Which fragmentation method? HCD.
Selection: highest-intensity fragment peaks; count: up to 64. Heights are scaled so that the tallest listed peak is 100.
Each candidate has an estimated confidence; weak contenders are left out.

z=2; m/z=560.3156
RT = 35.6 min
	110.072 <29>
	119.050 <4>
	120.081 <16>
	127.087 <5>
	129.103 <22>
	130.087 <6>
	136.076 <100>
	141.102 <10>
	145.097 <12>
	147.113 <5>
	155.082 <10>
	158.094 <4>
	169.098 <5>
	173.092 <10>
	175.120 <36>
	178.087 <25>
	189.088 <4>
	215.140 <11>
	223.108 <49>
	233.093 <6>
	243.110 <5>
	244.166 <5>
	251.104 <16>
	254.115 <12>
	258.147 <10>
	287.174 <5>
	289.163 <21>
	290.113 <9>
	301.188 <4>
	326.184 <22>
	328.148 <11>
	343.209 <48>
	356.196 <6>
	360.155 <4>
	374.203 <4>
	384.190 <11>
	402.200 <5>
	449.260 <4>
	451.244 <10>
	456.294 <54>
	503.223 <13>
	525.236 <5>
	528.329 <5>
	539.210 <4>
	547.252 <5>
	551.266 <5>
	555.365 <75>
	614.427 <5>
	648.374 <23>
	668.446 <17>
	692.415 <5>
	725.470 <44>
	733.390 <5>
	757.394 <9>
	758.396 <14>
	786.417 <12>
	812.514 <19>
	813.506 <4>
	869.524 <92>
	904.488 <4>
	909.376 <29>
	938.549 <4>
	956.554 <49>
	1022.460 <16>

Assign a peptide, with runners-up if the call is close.
YSGSGLVLPAR (99%)

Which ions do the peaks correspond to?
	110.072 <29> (n/a)
	119.050 <4> (n/a)
	120.081 <16> (n/a)
	127.087 <5> (n/a)
	129.103 <22> (n/a)
	130.087 <6> (n/a)
	136.076 <100> (immonium Y)
	141.102 <10> (int PA-CO)
	145.097 <12> (n/a)
	147.113 <5> (n/a)
	155.082 <10> (n/a)
	158.094 <4> (y1-NH3)
	169.098 <5> (int PA)
	173.092 <10> (n/a)
	175.120 <36> (y1)
	178.087 <25> (n/a)
	189.088 <4> (n/a)
	215.140 <11> (n/a)
	223.108 <49> (a2)
	233.093 <6> (b2-H2O)
	243.110 <5> (n/a)
	244.166 <5> (n/a)
	251.104 <16> (b2)
	254.115 <12> (n/a)
	258.147 <10> (int SGL)
	287.174 <5> (n/a)
	289.163 <21> (n/a)
	290.113 <9> (b3-H2O)
	301.188 <4> (n/a)
	326.184 <22> (y3-NH3)
	328.148 <11> (n/a)
	343.209 <48> (y3)
	356.196 <6> (n/a)
	360.155 <4> (n/a)
	374.203 <4> (n/a)
	384.190 <11> (n/a)
	402.200 <5> (n/a)
	449.260 <4> (n/a)
	451.244 <10> (n/a)
	456.294 <54> (y4)
	503.223 <13> (n/a)
	525.236 <5> (n/a)
	528.329 <5> (n/a)
	539.210 <4> (n/a)
	547.252 <5> (b6-H2O)
	551.266 <5> (n/a)
	555.365 <75> (y5)
	614.427 <5> (n/a)
	648.374 <23> (n/a)
	668.446 <17> (y6)
	692.415 <5> (n/a)
	725.470 <44> (y7)
	733.390 <5> (n/a)
	757.394 <9> (n/a)
	758.396 <14> (n/a)
	786.417 <12> (n/a)
	812.514 <19> (n/a)
	813.506 <4> (n/a)
	869.524 <92> (y9)
	904.488 <4> (n/a)
	909.376 <29> (n/a)
	938.549 <4> (y10-H2O)
	956.554 <49> (y10)
	1022.460 <16> (n/a)

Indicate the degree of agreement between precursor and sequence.
Using the theoretical m/z of 560.3115, one obtains an error of +7.4 ppm.

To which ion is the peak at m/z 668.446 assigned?
The identity of the m/z 668.446 peak is y6: the last 6 residues (LVLPAR), charge 1+.